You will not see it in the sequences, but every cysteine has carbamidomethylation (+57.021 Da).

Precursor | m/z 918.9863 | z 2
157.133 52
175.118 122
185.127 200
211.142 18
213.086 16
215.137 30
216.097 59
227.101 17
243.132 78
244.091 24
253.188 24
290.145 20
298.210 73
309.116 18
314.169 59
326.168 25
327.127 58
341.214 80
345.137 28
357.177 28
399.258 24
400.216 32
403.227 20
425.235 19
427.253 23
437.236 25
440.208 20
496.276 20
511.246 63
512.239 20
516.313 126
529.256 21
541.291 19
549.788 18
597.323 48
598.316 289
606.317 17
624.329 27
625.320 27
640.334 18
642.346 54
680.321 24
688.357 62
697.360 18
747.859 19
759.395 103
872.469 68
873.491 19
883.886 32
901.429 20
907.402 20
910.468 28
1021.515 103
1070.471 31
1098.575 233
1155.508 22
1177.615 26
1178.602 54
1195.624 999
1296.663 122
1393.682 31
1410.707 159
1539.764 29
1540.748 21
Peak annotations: none made
Plausible peptides: no reliable match

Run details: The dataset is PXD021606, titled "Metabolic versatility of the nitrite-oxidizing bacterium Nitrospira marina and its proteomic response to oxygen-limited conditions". The sample derives from Nitrospira marina Nb-295. Sample conditions: strain: Nb-295; material: cells. Digestion enzyme: trypsin. Tandem mass spectra were obtained on Q Exactive.